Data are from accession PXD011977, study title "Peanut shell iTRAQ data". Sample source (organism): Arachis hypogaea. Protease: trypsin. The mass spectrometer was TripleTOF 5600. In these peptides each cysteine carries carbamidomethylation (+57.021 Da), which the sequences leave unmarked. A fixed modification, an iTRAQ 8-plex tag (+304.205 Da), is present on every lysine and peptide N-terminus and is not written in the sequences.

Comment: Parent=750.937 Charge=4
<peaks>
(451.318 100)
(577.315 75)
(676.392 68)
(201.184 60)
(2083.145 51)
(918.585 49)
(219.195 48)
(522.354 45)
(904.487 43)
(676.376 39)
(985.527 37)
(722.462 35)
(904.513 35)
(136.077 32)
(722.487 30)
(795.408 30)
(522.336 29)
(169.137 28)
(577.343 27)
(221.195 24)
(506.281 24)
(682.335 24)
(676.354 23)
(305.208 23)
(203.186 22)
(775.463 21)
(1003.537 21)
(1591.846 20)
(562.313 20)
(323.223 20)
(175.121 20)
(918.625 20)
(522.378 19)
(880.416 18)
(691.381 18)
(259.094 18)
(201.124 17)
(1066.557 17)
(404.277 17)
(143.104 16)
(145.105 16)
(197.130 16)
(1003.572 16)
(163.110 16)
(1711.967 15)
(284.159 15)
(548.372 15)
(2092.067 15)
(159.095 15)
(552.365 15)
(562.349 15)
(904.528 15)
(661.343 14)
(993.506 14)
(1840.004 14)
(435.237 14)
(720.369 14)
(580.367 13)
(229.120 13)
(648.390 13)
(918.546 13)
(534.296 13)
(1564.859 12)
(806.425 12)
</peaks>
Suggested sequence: SNAVVEVFEKEELPVSLAK (prob. 99%)
Mods: only the fixed ones; Chemical formula: C115[13C]21H226N31[15N]3O40; Explained intensity: 36%; From protein: Probable 6-phosphogluconolactonase (Ahy_B09g098674, A0A444XRV6); Taxon: Arachis hypogaea; Measured neutral mass: 2999.719 Da; Order not shown by the fragments: S1-N2, F8-K10, P14-V15, S16-L17
Matched peaks: int PVS (284.16) | y1 (451.32) | b2 (506.28) | y2 (522.35) | b3 (577.32) | b4 (676.39) | y4 (722.46) | b5 (775.46) | b6 (904.51) | y6 (918.59) | b12++ (985.53) | b7 (1003.57) | b10 (1711.97) | b13 (2083.15)